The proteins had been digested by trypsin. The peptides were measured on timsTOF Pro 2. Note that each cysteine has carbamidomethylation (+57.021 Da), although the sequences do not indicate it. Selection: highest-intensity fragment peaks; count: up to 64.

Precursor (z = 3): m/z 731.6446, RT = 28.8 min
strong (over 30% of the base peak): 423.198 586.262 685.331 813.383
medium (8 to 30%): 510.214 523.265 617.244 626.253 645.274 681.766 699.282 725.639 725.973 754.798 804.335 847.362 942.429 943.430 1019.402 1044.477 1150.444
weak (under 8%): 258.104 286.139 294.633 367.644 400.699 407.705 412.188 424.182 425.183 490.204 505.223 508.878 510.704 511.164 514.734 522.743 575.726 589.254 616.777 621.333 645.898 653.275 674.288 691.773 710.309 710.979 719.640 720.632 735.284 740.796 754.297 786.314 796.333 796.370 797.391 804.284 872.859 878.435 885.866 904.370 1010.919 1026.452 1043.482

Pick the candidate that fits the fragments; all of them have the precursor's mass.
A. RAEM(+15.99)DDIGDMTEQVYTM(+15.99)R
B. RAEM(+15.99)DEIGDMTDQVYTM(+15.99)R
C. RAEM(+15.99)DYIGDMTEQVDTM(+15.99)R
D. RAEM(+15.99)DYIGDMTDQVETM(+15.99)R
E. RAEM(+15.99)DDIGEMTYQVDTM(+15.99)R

A

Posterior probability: 99%
Annotated peaks: 286.139: int(DIG) | 367.644: b6^2+ | 423.198: y3 | 424.182: b7^2+ | 575.726: b10^2+ | 586.262: y4 | 617.244: b11-H2O^2+ | 621.333: y5-CH4SO | 626.253: b11^2+ | 645.274: y10^2+ | 681.766: b12-H2O^2+ | 685.331: y5 | 710.309: p-CH4SO^3+ | 725.639: p-H2O^3+ | 725.973: p-NH3^3+ | 754.798: b13^2+ | 796.370: y6-NH3 | 804.335: b14^2+ | 813.383: y6 | 847.362: b7 | 878.435: y7-CH4SO | 885.866: b15^2+ | 904.370: b8 | 942.429: y7 | 1019.402: b9 | 1026.452: y8-NH3 | 1043.482: y8 | 1150.444: b10